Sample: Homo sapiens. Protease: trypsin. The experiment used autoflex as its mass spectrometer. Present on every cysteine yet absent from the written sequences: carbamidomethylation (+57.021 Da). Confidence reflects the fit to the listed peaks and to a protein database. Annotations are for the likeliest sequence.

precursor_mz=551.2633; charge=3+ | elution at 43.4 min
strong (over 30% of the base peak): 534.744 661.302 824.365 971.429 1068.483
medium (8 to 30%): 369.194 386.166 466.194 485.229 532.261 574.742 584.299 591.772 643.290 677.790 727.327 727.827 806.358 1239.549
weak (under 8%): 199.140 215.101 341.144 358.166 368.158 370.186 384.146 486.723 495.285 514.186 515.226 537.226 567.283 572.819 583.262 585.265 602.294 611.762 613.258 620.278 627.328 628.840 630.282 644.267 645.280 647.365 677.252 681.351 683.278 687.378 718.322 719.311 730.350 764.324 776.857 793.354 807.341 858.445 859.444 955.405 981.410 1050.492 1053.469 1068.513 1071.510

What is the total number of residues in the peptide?
The peptide is 14 residues long.

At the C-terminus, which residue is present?
Arginine, symbol R.

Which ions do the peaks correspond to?
b2 (199.140); internal VN(+0.98) (215.101); y3 (369.194); internal N(+0.98)GNP (384.146); internal VN(+0.98)GN (386.166); y4-NH3 (515.226); y4 (532.261); y8++ (534.744); y9-NH3++ (583.262); b6 (584.299); y9++ (591.772); y10-NH3++ (611.762); y10++ (620.278); y5-H2O (643.290); y5-NH3 (644.267); y5 (661.302); y11++ (677.790); b7 (681.351); y12-H2O++ (718.322); y12++ (727.327); y12++ iso1 (727.827); y13++ (776.857); y6-H2O (806.358); y6-NH3 (807.341); y6 (824.365); y7 (971.429); y8 (1068.483); y10 (1239.549)

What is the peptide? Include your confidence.
VVVN(+0.98)GNPFYEYGHR, 99%

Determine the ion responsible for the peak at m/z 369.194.
The identity of the m/z 369.194 peak is y3: the last 3 residues (GHR), charge 1+.

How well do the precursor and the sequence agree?
From the calculated m/z, 551.2670, an error of -6.6 ppm follows.

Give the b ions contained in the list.
b2, b6 and b7.